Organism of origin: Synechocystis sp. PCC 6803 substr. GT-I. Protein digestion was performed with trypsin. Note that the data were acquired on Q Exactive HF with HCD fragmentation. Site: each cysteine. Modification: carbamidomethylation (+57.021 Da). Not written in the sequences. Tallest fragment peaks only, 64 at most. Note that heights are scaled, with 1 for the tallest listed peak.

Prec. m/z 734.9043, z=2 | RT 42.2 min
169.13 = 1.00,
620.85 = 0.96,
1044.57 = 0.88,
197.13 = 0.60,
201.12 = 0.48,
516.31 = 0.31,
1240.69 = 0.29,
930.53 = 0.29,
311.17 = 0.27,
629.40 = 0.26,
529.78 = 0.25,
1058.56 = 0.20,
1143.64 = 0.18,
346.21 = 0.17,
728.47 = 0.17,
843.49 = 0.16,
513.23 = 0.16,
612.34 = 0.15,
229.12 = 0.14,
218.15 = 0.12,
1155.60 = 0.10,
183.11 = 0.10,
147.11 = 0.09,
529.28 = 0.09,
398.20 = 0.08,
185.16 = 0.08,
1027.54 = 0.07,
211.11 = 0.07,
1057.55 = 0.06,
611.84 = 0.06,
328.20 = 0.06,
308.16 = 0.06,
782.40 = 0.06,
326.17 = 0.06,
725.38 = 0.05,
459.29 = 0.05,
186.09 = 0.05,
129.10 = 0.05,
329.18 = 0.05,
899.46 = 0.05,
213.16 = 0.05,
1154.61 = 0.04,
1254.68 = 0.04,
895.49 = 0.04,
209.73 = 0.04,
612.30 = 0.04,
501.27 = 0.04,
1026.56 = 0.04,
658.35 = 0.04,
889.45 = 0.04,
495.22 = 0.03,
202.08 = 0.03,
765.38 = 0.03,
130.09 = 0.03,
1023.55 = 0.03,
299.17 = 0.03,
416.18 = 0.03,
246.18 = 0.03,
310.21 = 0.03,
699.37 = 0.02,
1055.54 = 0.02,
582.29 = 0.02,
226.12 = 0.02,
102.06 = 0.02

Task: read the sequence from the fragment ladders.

Precursor neutral mass is 1467.794 Da (m/z 734.9043, charge state 2+).

y ions, from the C-terminus, starting at water plus a proton (19.018):
y1 147.11: +128.09 = K
y2 218.15: +71.04 = A
y3 346.21: +128.06 = Q
y4 459.29: +113.08 = L/I
y5 516.31: +57.02 = G
y6 629.40: +113.09 = L/I
y7 728.47: +99.07 = V
y8 843.49: +115.02 = D
y9 930.53: +87.04 = S
y10 1044.57: +114.04 = N
y11 1143.64: +99.07 = V
y12 1240.69: +97.05 = P
Between the last y ion and the whole peptide (MH+): 228.11 = a gap consistent with D + L/I, or E + V, or M + P

Reading from the N-terminal end, the b series starts at a proton (1.007):
b2 229.12: +228.11 = a gap consistent with D + L/I, or E + V, or M + P
b3 326.17: +97.05 = P

That gives [228.11]PVNSDVLGLQAK; these steps do not settle the rest. L = Leu or Ile.

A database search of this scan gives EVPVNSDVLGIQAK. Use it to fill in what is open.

228.11 = EV (calculated 228.111)
Total: 1467.793 Da calculated, 1467.794 Da from the precursor.

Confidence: firm
Peak annotations: 147.11 y1, 218.15 y2, 346.21 y3, 459.29 y4, 516.31 y5, 629.40 y6, 728.47 y7, 843.49 y8, 930.53 y9, 1044.57 y10, 1143.64 y11, 1240.69 y12, 620.85 y12(2+), 229.12 b2, 326.17 b3, 129.10 y1-H2O, 130.09 y1-NH3, 328.20 y3-H2O, 329.18 y3-NH3, 1026.56 y10-H2O, 1027.54 y10-NH3, 611.84 y12-H2O(2+), 211.11 b2-H2O, 308.16 b3-H2O, 102.06 a1, 201.12 a2, 169.13 internal VP-CO, 185.16 internal VL-CO, 197.13 internal VP, 202.08 internal NS, 213.16 internal VL, 299.17 internal GIQ, 311.17 internal PVN, 398.20 internal PVNS, 416.18 internal VNSD, 513.23 internal PVNSD, 612.30 internal PVNSDV